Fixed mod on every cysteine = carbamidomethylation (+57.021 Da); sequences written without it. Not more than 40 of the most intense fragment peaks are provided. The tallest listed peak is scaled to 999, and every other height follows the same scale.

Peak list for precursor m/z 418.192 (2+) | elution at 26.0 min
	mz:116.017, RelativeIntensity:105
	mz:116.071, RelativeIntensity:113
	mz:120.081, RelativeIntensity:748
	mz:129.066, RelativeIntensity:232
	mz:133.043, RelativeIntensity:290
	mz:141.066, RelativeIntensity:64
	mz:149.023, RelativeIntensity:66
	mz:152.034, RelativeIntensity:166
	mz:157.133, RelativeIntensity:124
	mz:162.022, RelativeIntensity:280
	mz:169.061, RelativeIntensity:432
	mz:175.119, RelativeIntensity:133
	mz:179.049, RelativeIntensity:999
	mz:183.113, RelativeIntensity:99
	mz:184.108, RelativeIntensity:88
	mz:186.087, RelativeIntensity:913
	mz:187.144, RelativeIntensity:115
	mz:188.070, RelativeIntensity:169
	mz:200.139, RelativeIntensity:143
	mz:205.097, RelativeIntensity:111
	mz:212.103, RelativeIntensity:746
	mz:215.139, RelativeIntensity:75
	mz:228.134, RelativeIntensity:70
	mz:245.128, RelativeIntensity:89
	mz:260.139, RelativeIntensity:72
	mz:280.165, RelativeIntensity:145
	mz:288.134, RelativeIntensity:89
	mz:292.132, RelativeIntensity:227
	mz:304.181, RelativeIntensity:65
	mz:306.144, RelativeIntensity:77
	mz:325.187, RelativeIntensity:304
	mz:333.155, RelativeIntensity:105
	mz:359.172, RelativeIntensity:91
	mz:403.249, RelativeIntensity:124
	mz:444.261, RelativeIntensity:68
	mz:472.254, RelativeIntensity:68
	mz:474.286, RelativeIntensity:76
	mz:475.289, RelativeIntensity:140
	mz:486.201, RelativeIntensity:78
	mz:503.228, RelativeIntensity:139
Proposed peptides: {"GQFPNLC": "90%"}
PTMs: only the fixed ones
Bond coverage: 4 of 6
Species: Homo sapiens
Observed mass: 834.369 Da
Specificity: one end was not made by the enzyme
Interpreted peaks: y1 = 179.049; y2 = 292.132; y4 = 503.228; b2 = 186.087; b3 = 333.155; y4-17 = 486.201; b2-17 = 169.061; int PN-28 = 184.108; int NL-28 = 200.139; int PN = 212.103; int NL = 228.134; int FP = 245.128; int PNL = 325.187; int FPN = 359.172; int FPNL = 472.254; immonium F = 120.081; immonium C(cam) = 133.043

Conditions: Origin (species): Homo sapiens. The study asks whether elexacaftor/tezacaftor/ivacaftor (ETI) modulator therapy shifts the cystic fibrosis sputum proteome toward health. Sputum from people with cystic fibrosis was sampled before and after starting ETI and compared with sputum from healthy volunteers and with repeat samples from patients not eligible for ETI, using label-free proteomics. Conditions of this sample: material: sputum. The proteins underwent trypsin digestion. Recorded on Q Exactive HF.